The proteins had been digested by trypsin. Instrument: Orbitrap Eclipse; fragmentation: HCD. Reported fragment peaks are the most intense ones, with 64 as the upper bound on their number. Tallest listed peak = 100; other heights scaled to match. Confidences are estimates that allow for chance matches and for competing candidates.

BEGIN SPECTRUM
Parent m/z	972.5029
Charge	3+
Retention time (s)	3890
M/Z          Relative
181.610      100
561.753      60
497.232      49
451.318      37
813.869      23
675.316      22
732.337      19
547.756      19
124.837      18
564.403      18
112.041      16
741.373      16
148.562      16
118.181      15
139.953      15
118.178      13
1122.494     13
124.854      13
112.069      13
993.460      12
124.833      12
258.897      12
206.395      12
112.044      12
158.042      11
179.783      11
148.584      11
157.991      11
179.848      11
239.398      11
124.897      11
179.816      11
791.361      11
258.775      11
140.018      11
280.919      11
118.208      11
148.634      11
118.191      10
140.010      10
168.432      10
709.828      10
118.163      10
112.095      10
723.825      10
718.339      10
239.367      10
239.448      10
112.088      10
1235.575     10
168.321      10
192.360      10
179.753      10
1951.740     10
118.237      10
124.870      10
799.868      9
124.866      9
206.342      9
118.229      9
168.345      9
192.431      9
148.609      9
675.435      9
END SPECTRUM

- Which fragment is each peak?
  561.75 [b7(2+)], 497.23 [b6(2+)], 451.32 [y1], 813.87 [b11(2+)], 675.32 [b9(2+)], 732.34 [b10(2+)], 564.40 [y2], 741.37 [b4], 1122.49 [b7], 993.46 [b6], 723.83 [b10-17(2+)], 1235.58 [b8], 675.44 [y3-17]

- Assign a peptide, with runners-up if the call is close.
  (+304.21)-DFSSHDEINNYLQQIDQLK(+304.21)
Estimated confidence: very high